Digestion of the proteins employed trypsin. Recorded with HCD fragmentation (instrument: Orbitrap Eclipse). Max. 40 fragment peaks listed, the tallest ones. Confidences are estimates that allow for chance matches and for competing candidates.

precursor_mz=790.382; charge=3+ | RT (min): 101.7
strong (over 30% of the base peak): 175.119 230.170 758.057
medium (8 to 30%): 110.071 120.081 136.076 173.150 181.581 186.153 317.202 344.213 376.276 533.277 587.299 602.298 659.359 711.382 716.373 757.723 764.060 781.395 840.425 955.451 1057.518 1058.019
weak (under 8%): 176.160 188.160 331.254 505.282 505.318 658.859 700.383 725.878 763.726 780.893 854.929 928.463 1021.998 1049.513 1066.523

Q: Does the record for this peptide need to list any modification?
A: Yes. Modification(s): a TMT 6/10/11-plex tag on the N-terminus, phosphorylation on S4 and a TMT 6/10/11-plex tag on K6.

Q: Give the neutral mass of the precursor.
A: Neutral mass = 3 × (m/z − 1.00728) = 2368.124 Da.

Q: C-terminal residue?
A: Residue: arginine (R).

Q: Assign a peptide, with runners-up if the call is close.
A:
- [+229.1629]-SSES[+79.9663]LK[+229.1629]EDDEFFLER (prob. 95%)

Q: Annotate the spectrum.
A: 120.081 (imm F), 175.119 (y1), 230.170 (tag ion), 317.202 (b1), 505.282 (a3), 533.277 (b3), 602.298 (b4-H3PO4), 658.859 (b8-H3PO4^2), 711.382 (y5), 716.373 (b9-H3PO4^2), 757.723 (precursor-H3PO4^3), 780.893 (b10-H3PO4^2), 781.395 (b10-H3PO4^2+i), 840.425 (y6), 955.451 (y7)

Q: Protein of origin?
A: Uncharacterized protein (PF3D7_1365800, A0A5K1K961), residues 13 to 27.